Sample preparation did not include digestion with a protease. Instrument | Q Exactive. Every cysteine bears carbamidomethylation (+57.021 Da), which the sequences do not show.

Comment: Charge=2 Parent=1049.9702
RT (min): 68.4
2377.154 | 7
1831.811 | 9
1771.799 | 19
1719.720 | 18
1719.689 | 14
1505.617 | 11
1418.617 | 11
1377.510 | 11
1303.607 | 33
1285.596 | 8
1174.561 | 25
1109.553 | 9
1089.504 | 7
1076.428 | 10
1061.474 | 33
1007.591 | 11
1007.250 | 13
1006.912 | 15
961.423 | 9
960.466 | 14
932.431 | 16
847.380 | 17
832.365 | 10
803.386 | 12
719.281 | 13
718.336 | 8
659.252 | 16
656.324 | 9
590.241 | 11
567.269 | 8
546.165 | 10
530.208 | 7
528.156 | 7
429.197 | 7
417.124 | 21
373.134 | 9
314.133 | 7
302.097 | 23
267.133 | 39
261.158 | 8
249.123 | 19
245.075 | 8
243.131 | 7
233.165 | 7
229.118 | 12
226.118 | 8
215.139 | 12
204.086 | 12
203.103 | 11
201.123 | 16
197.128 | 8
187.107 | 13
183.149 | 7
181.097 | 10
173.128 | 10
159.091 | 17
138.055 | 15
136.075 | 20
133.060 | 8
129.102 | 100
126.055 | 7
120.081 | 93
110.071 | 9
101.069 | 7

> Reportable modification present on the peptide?
No modification to report.

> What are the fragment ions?
- 120.081: imm F
- 187.107: a2+
- 249.123: y2-H2O+
- 267.133: y2+
- 302.097: internal-EDG
- 314.133: internal-PTD
- 417.124: internal-DGED
- 590.241: internal-PTDFE
- 656.324: b6+
- 719.281: internal-PTDFEE
- 803.386: b7+
- 932.431: b8+
- 1061.474: b9+
- 1174.561: b10+
- 1285.596: b11-H2O+
- 1303.607: b11+
- 1418.617: b12+
- 1719.720: b15+

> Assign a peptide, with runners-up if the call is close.
DVKPTDFEELEDGEDLFT
Confidence: 99%
Also possible: -

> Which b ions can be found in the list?
b6, b7, b8, b9, b10, b11, b12 and b15.